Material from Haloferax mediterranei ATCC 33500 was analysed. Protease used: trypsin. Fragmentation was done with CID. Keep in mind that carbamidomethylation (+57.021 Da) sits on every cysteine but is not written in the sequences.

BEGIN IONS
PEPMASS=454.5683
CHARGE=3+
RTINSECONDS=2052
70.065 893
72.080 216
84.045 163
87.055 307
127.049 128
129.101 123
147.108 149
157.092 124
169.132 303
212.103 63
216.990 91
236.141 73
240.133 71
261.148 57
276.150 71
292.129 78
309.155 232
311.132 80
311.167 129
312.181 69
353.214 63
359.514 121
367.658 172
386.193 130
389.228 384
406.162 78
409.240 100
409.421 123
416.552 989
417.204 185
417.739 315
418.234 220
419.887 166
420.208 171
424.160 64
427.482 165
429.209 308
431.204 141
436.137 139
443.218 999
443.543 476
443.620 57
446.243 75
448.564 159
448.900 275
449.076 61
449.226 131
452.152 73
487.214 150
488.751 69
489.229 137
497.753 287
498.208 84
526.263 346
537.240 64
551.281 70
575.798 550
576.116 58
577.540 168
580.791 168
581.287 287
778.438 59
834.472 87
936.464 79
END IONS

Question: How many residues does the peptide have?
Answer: Residues: 12.

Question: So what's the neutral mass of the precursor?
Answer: That works out to 1360.683 Da: (m/z − 1.00728) × 3.

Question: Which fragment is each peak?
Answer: 70.065 = immonium P, 72.080 = immonium V, 84.045 = immonium E-H2O, 87.055 = a1, 129.101 = y1-H2O, 212.103 = b2, 276.150 = y2, 311.167 = b3, 389.228 = y6++, 416.552 = y11+++, 417.739 = y7++, 448.564 = parent-H2O+++, 488.751 = y8-H2O++, 497.753 = y8++, 526.263 = y9++, 575.798 = y10++, 834.472 = y7

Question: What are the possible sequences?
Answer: {"NPVGCGPYKLEK": 0.99}